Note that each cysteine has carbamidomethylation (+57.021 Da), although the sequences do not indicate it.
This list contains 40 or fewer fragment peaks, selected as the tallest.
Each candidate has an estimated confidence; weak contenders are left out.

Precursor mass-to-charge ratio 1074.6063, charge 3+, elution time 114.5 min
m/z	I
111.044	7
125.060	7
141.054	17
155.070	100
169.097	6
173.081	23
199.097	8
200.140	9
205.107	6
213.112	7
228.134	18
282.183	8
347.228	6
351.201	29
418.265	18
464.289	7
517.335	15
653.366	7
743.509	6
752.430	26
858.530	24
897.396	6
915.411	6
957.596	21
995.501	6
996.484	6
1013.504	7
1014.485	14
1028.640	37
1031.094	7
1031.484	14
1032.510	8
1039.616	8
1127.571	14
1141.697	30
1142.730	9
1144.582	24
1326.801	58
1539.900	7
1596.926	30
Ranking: {"NLSSDNSTLVLPALSIGNVGQLAVDLLVASLK": "90%"}
Modifications: none
Elemental formula: C142H245N37O47
Theoretical neutral mass: 3220.7919 Da
Precursor mass error: +1.6 ppm
Explained intensity: 53%
Backbone bonds with an ion: 13 of 31
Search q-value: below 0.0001
Residues the ladder does not order: N1-L2, S3-V10, P12-I16, N18-V19, G20-L22, S30-K32
Fragment matches: {"347.23": "y3", "418.27": "y4", "517.34": "y5", "743.51": "y7", "858.53": "y8", "957.60": "y9", "1028.64": "y10", "1326.80": "y13", "1539.90": "y15", "1596.93": "y16", "1039.62": "y21²⁺", "228.13": "b2", "1031.48": "b10", "1144.58": "b11", "1031.09": "y21-NH3²⁺", "915.41": "b9-NH3", "1014.49": "b10-NH3", "1127.57": "b11-NH3", "200.14": "a2", "169.10": "internal PA", "282.18": "internal LPA"}

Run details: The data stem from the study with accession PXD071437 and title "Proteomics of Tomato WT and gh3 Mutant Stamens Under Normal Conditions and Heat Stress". Origin (species): Solanum lycopersicum. Sample conditions: strain: Micro-Tom; material: stamens from 10 mm floral buds. For digestion, trypsin was used. The measurements were made on Q Exactive.